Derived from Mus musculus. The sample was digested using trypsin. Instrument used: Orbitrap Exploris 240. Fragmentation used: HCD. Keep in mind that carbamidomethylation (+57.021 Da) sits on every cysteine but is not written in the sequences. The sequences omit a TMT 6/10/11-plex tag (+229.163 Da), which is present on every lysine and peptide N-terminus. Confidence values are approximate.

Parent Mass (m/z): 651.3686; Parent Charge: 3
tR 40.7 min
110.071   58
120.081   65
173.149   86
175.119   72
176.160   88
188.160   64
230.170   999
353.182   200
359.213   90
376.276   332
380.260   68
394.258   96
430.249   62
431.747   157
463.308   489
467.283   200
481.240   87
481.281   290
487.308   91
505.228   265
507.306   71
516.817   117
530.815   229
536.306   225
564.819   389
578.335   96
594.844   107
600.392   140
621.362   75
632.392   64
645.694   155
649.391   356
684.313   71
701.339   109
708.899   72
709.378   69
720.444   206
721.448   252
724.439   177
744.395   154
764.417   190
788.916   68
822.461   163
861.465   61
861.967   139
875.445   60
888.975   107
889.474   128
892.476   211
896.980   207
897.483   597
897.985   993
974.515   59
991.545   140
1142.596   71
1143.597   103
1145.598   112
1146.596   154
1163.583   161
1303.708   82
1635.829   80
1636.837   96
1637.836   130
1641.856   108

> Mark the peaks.
376.276 y1, 536.306 y2, 649.391 y3, 764.417 y4, 892.476 y5, 991.545 y6, 724.439 y8^2, 505.228 b2, 431.747 b3^2, 481.281 b4^2, 530.815 b5^2, 594.844 b6^2, 1303.708 b7, 708.899 b8^2, 788.916 b9^2, 875.445 y5-NH3, 974.515 y6-NH3, 645.694 p-NH3^3, 230.170 tag ion

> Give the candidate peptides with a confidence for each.
CDKVVQDLCK
Confidence in the match: confident, 99%

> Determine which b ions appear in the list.
b2, b3, b4, b5, b6, b7, b8 and b9.